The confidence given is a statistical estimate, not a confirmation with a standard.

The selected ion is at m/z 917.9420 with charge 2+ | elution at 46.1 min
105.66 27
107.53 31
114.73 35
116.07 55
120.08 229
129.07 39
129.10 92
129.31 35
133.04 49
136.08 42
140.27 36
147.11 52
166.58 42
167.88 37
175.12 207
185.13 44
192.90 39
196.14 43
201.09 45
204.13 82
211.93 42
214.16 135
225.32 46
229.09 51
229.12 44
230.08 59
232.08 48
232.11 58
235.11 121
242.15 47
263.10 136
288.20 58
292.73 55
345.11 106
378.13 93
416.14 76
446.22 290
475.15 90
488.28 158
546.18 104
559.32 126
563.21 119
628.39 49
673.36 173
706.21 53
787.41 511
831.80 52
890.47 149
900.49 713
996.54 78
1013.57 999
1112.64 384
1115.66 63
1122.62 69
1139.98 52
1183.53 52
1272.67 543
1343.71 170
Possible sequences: {"FDDNAC(cam)VLLNNAGE(me)LR": 0.90}
Modifications: carbamidomethylation on C6 and methylation on E14 | Molecular formula: C77H123N23O27S | Cleavages seen: 13 of 15 | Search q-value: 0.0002 | From protein: Large ribosomal subunit protein uL14 (rplN, A0A0H5B628) | Residues: 79-94
Fragment matches:
ion	m/z
immonium F	120.08
int AG	129.07
immonium C(cam)	133.04
y(1)	175.12
int GE(me)	201.09
int NN	229.09
int DN	230.08
int AC(cam)	232.08
a(2)	235.11
b(2)	263.10
y(2)	288.20
int DDN	345.11
b(3)	378.13
b(4)-NH3	475.15
y(4)	488.28
b(5)-NH3	546.18
y(5)	559.32
b(5)	563.21
y(6)	673.36
b(6)-NH3	706.21
y(7)	787.41
y(8)	900.49
y(9)-NH3	996.54
y(9)	1013.57
y(10)	1112.64
y(11)	1272.67
y(12)	1343.71

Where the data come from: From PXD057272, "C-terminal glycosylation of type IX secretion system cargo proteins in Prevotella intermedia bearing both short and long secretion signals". Source organism: Prevotella intermedia ATCC 25611 = DSM 20706. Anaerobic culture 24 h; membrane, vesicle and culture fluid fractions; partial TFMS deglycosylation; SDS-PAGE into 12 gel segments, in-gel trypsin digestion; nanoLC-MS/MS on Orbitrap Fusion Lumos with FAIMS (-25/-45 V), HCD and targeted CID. The sample: strain: ATCC 25611; medium: brain-heart infusion and tryptic soy broth with hemin, vitamin K and cysteine; time: 24 h growth. Proteolysis was carried out with trypsin. These spectra were measured on Orbitrap Fusion Lumos.